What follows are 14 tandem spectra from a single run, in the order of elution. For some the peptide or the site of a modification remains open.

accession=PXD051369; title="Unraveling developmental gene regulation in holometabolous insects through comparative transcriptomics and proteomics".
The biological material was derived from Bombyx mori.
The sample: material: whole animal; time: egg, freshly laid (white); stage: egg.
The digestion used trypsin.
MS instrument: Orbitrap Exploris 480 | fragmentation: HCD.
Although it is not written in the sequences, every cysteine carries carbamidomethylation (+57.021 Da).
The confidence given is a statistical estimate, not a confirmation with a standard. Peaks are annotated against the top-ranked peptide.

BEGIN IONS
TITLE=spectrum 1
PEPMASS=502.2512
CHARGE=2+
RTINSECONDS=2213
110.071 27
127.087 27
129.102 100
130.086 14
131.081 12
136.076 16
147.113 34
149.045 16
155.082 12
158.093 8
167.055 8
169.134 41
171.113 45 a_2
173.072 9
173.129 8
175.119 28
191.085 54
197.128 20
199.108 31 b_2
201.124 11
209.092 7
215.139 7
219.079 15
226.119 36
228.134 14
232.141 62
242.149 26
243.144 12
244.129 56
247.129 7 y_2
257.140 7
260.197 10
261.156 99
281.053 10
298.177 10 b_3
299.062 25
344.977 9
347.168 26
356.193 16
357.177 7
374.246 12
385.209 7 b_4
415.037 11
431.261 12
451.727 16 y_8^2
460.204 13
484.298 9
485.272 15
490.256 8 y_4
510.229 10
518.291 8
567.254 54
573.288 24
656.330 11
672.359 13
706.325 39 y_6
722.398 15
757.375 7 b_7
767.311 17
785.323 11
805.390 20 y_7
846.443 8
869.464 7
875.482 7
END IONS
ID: TPVSEDKID (confidence 0.80); something unlisted (confidence 0.20)

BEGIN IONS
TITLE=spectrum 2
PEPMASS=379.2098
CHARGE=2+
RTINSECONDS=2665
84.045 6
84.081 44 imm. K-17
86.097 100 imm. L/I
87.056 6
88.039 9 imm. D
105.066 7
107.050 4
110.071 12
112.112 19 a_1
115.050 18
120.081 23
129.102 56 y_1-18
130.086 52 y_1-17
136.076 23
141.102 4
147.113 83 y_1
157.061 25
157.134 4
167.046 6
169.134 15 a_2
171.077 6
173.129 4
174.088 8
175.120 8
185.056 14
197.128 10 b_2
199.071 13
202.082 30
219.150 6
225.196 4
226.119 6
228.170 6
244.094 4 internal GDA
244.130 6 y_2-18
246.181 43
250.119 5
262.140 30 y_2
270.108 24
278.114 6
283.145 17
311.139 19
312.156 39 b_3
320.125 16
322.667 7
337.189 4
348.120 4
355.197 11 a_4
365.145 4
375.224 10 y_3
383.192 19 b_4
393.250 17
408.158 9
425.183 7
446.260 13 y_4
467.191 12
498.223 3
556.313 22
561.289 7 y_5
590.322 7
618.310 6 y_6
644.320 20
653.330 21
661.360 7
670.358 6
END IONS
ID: [Delta:H(2)C(2)]-LGDAIDK (confidence 0.90)
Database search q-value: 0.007

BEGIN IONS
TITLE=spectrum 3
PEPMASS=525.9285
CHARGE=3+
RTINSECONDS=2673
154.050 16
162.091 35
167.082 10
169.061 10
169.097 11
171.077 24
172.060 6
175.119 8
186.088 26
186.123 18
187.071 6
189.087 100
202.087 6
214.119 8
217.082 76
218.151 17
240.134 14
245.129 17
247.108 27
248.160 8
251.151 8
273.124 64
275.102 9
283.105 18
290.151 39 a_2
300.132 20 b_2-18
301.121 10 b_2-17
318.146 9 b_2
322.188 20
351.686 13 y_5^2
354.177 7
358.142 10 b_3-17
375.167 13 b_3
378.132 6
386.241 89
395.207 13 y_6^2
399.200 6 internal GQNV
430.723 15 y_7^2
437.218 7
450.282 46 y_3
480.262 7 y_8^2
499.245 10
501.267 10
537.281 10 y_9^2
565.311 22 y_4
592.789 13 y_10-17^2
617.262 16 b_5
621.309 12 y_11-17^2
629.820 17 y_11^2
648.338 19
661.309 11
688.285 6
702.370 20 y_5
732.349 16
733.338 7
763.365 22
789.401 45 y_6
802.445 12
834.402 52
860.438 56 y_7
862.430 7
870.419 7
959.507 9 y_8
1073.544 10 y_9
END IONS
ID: [Delta:H(2)C(2)]-QYGQNVASHDFRK (confidence 0.80); something unlisted (confidence 0.20)

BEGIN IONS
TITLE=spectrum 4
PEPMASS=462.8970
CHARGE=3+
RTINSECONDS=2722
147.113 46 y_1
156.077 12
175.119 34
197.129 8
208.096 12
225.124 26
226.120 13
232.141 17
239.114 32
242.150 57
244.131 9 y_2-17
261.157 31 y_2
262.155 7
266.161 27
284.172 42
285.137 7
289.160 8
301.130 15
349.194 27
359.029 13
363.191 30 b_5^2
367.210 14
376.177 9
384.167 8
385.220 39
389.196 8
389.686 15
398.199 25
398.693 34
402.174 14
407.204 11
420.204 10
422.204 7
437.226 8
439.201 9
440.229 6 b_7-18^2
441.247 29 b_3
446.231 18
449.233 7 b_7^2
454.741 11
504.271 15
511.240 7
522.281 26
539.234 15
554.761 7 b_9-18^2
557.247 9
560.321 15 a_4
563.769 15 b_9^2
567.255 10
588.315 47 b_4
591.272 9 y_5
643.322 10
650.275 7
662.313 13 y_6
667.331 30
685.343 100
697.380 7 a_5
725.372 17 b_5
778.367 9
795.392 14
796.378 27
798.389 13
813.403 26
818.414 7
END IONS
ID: [Acetyl]-RLEFHATNDNK (confidence 0.75); something unlisted (confidence 0.25)

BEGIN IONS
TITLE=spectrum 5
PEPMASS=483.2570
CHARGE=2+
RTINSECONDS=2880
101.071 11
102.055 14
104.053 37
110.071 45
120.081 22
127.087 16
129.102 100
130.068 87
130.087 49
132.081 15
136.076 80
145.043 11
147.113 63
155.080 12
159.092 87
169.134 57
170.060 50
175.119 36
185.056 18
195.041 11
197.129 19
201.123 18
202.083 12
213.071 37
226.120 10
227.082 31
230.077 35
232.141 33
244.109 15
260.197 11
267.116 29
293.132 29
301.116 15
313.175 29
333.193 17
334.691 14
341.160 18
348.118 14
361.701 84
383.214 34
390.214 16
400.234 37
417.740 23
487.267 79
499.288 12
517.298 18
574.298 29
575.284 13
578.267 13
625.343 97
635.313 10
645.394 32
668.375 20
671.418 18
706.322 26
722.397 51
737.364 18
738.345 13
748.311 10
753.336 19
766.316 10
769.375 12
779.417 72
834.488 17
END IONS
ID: not identified

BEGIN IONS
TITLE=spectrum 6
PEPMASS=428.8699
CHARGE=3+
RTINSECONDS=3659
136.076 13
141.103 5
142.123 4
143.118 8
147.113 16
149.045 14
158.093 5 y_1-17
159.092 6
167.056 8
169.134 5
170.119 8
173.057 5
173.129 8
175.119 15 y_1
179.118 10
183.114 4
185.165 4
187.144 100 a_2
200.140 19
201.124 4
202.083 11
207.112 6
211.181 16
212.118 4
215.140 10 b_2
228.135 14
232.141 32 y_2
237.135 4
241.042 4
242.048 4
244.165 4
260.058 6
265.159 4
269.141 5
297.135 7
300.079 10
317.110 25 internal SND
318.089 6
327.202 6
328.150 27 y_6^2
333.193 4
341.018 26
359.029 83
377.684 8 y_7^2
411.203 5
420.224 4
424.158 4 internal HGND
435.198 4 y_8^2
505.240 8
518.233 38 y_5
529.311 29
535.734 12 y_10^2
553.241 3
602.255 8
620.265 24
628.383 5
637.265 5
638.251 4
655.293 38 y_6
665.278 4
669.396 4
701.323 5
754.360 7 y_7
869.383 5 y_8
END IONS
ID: TLSNDVHGNDGR (confidence 0.99)
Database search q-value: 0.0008

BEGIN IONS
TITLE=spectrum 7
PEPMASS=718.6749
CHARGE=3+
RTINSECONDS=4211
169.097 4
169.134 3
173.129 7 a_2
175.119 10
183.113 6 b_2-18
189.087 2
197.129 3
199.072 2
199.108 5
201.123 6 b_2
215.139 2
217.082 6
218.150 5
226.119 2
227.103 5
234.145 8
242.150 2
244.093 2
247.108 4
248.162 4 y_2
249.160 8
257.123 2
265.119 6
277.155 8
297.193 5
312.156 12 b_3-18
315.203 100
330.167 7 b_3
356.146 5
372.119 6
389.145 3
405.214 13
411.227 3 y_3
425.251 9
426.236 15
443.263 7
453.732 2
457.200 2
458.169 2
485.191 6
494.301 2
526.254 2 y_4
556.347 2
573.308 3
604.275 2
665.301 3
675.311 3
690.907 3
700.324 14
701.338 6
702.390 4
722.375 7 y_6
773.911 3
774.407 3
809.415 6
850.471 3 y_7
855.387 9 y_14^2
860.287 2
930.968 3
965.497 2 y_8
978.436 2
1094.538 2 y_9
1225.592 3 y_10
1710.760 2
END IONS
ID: LSELPEEEMEDKPVDYTK at M+2 (confidence 0.99)
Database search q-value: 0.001

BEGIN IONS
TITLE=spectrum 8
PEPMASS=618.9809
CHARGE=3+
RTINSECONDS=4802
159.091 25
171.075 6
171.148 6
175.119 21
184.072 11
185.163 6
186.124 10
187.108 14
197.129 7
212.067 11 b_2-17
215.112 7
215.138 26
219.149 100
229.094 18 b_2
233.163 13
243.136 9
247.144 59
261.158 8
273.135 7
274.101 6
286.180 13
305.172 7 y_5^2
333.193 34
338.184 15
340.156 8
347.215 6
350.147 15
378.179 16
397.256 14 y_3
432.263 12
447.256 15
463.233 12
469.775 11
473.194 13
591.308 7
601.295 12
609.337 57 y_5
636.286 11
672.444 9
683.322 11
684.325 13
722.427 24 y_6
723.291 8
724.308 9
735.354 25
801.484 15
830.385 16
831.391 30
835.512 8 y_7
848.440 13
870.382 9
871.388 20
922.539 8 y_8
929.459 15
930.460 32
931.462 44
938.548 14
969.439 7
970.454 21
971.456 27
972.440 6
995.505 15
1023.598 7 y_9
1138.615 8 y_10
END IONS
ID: NNTSEGLDTSILPDHLK at M+1 (confidence 0.99)
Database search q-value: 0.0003

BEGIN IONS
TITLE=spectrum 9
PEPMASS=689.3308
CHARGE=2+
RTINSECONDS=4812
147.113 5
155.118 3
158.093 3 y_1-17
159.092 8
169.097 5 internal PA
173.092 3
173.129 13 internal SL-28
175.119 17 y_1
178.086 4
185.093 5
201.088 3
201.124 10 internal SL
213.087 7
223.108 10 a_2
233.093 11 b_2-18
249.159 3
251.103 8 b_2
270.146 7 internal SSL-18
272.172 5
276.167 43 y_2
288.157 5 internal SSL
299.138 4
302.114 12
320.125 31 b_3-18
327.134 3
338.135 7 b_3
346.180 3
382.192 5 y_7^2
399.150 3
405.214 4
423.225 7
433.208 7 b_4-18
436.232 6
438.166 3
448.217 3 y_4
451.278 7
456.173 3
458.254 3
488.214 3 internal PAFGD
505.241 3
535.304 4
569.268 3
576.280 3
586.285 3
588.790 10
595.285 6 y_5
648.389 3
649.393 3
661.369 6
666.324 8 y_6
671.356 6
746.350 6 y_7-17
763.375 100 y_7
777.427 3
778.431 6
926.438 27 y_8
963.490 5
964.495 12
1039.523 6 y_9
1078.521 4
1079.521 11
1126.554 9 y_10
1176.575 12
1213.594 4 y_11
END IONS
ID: YSSLYPAFGDTR at M+1 (confidence 0.99)
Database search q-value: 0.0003

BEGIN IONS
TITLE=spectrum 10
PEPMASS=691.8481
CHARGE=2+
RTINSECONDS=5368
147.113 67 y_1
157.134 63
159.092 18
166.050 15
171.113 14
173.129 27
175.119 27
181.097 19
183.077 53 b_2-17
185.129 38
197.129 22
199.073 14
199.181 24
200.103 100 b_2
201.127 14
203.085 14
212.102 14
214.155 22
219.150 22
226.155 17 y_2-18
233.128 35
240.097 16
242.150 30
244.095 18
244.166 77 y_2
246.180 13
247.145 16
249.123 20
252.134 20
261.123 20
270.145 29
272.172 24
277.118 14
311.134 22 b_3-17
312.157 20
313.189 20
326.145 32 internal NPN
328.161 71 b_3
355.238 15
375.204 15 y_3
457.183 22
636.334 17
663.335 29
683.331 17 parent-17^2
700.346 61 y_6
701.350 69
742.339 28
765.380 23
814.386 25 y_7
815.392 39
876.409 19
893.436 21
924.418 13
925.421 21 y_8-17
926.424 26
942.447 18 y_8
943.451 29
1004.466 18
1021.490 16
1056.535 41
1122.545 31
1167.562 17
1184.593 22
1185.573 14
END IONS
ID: AQQLQNPNNMPK (confidence 0.99)
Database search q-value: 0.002

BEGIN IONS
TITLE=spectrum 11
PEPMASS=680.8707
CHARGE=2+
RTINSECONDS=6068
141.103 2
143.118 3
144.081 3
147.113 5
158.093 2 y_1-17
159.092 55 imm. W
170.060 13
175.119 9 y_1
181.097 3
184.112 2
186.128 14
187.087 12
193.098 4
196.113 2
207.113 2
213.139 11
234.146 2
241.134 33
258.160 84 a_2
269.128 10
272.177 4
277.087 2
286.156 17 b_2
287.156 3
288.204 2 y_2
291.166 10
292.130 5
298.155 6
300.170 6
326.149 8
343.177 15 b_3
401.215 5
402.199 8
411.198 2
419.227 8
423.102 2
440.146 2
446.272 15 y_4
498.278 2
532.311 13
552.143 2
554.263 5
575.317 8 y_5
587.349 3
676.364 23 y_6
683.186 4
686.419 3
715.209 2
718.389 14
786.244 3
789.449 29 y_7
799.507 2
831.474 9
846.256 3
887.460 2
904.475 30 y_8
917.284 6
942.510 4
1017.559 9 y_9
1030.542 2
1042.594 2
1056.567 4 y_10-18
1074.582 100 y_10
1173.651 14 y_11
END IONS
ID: WVGLDLTEGTLR at M+1 (confidence 0.99)
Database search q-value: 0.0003

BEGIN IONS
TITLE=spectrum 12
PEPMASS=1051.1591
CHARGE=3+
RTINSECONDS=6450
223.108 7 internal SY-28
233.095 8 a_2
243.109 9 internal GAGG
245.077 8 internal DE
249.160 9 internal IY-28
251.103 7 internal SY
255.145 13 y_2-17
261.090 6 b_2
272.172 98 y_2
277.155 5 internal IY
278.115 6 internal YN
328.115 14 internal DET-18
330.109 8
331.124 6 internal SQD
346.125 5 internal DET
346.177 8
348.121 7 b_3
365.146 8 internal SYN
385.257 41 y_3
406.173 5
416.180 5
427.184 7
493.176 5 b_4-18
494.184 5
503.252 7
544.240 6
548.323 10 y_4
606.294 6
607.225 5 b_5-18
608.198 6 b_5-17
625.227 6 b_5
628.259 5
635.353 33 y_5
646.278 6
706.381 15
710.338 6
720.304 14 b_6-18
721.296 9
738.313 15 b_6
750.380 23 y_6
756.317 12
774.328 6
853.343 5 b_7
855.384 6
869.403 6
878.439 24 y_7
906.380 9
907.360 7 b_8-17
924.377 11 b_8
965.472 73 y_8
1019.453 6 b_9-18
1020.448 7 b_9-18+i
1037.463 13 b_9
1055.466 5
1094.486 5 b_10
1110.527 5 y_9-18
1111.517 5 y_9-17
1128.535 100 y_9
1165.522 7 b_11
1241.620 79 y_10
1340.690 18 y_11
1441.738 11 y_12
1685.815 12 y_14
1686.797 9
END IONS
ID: EMSYNIDALGAGGSVDETVIYSQDSYLPR at M+1 (confidence 0.99)
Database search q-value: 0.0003

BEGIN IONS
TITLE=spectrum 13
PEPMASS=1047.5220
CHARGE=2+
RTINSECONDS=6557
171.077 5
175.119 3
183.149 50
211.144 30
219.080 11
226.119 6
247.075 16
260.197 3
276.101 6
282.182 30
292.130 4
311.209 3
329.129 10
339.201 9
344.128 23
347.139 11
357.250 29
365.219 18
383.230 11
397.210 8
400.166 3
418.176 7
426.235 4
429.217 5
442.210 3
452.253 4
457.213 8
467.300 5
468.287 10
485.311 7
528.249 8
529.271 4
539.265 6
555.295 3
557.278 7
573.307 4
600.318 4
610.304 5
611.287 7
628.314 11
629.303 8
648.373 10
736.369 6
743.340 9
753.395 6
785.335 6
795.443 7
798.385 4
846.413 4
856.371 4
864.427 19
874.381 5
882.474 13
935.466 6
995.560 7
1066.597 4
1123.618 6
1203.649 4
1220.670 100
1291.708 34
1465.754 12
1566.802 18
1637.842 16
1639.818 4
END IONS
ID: unidentified

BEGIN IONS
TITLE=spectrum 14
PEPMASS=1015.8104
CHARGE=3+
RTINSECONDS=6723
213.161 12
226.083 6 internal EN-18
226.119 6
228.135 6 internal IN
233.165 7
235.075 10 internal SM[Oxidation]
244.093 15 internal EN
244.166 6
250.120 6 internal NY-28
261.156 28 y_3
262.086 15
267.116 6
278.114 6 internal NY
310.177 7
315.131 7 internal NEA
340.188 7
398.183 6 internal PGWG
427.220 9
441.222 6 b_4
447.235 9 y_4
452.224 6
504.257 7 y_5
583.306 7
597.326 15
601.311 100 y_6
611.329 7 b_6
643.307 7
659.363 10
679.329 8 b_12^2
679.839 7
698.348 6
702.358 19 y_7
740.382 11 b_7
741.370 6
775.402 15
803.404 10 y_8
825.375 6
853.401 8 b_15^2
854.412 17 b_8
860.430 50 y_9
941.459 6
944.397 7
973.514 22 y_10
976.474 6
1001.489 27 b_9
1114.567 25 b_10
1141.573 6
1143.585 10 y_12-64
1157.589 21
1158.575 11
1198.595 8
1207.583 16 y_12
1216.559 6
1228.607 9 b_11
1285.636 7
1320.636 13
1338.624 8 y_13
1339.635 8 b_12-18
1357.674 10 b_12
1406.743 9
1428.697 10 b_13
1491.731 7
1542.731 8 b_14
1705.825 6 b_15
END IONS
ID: GVFHGLENFINEANYMSM[Oxidation]IGTTPGWGGK at M+2 (confidence 0.98)
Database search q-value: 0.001